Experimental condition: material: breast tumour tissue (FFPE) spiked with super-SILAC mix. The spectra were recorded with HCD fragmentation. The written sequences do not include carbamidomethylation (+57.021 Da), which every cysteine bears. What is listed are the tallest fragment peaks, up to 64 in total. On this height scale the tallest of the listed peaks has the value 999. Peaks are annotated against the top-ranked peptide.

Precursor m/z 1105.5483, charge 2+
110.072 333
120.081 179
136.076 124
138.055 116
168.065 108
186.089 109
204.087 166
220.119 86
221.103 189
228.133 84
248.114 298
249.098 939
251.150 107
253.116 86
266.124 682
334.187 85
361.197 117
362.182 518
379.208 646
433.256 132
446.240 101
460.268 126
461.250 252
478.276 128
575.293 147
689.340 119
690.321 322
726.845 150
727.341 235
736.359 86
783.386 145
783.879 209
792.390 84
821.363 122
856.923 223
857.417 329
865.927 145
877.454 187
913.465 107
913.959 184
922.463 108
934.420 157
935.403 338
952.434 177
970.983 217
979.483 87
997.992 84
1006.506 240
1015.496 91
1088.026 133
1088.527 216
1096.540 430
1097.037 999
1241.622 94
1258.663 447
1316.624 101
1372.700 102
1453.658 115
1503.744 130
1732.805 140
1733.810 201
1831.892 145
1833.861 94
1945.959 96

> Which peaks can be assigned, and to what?
imm H: 110.072
imm F: 120.081
imm Y: 136.076
NA internal: 186.089
NL internal: 228.133
b2-H2O: 248.114
b2-NH3: 249.098
HI internal: 251.150
y2: 253.116
b2: 266.124
b3-H2O: 361.197
b3-NH3: 362.182
b3: 379.208
FINA internal: 446.240
b4-H2O: 460.268
b4-NH3: 461.250
b4: 478.276
b5-NH3: 575.293
b6-H2O: 689.340
b6-NH3: 690.321
b13-H2O^2: 726.845
b13-NH3^2: 727.341
b14-H2O^2: 783.386
b14-NH3^2: 783.879
b14^2: 792.390
b7-NH3: 821.363
b15-H2O^2: 856.923
b15-NH3^2: 857.417
b15^2: 865.927
y7: 877.454
b16-H2O^2: 913.465
b16-NH3^2: 913.959
b16^2: 922.463
b8-H2O: 934.420
b8-NH3: 935.403
b8: 952.434
b17-NH3^2: 970.983
b17^2: 979.483
b18-NH3^2: 1006.506
prec-H2O^2: 1096.540
prec-NH3^2: 1097.037
y11-NH3: 1241.622
y11: 1258.663
b12-NH3: 1316.624
y12: 1372.700
b13-NH3: 1453.658
y13: 1503.744
y15: 1732.805
y15 isotope: 1733.810
y16: 1831.892

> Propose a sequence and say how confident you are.
QHIVNDMNPGNLHLFINAY
Estimated confidence: 99%
Other candidates: nothing close